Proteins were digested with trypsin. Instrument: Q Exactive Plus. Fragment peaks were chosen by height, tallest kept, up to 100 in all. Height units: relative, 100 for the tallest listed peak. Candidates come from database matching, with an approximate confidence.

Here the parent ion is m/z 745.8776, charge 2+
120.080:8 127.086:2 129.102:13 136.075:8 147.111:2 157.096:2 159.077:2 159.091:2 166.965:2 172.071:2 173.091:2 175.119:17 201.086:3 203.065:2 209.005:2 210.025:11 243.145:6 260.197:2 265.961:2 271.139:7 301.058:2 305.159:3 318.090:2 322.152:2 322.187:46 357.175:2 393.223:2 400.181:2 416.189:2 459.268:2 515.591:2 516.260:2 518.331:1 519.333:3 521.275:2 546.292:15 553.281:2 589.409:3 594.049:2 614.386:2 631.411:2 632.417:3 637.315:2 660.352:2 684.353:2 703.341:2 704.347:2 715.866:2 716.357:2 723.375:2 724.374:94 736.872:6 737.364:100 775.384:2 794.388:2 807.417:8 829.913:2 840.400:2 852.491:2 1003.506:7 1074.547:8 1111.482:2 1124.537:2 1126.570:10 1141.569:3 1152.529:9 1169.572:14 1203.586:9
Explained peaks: 175.12 = y1+ +R, 322.19 = y2+ +F, 637.32 = y4+ +WE, 807.42 = y6+ +GL, 546.29 = y9++ +AGR, 660.35 = y11++ +VE, 172.07 = b2+ +[Carbamyl]-AG, 271.14 = b3+ +V, 400.18 = b4+ +E, 684.35 = b7+ +AGR, 1169.57 = b11+, 305.16 = y2-NH3+, 1003.51 = y8-NH3+, 1074.55 = y9-NH3+, 1203.59 = y10-NH3+, 1152.53 = b11-NH3+, 243.15 = a3+, 736.87 = prec-H2O++, 737.36 = prec-NH3++, 129.10 = internal GV-CO, 157.10 = internal GV, 173.09 = internal EA-CO, 201.09 = internal EA, 357.18 = internal GVEA, 120.08 = imm F, 159.09 = imm W
Leading candidate: [Carbamyl]-AGVEAGRGLWEFR
Probability: 90%
Other possibilities: none
Modifications: carbamylation on the N-terminus; Precursor error: -1.3 ppm; Matched intensity: 60%; Backbone bonds with an ion: 7 of 12; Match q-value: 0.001